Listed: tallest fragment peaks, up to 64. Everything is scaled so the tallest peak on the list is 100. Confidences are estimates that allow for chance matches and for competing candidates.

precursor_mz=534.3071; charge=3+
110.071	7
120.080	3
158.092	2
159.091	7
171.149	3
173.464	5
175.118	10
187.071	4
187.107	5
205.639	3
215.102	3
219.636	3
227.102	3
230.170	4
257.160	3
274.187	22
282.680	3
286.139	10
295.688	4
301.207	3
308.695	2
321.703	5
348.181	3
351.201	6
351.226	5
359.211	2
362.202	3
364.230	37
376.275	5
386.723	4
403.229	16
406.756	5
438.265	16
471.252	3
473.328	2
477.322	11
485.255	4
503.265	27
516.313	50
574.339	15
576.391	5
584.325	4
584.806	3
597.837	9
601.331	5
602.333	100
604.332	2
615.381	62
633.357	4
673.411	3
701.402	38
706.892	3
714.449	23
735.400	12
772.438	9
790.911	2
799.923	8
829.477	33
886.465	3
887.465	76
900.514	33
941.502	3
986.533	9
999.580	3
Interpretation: (+229.16)-EGSVVADVVLEVR (99%)
PTMs: a TMT 6/10/11-plex tag on the N-terminus
Monoisotopic mass: 1599.9035 Da
Precursor mass error: -2.5 ppm
Matched intensity: 73%
Bond coverage: 11 of 12
Order taken from the database: G2-S3
Peaks accounted for:
158.092 → y1-17
175.118 → y1
187.071 → internal-AD
187.107 → internal-SV
215.102 → internal-DV
230.170 → whole tag
257.160 → y2-17
274.187 → y2
286.139 → internal-VAD
359.211 → b1
403.229 → y3
485.255 → b3-18
503.265 → b3
516.313 → y4
574.339 → a4
584.325 → b4-18
602.333 → b4
615.381 → y5
673.411 → a5
701.402 → b5
714.449 → y6
772.438 → b6
829.477 → y7
887.465 → b7
900.514 → y8
986.533 → b8
999.580 → y9

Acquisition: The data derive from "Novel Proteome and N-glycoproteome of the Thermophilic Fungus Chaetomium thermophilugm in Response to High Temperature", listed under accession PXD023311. The sample was taken from Thermochaetoides thermophila. The sample: strain: CGMCC 3.17990; material: mycelium; medium: CCM medium; time: 3 days growth; temperature: 30, 50 and 55 °C mixed in one TMT set; fraction: 9. Proteolysis was carried out with trypsin. Instrument: Q Exactive Plus; fragmentation: HCD.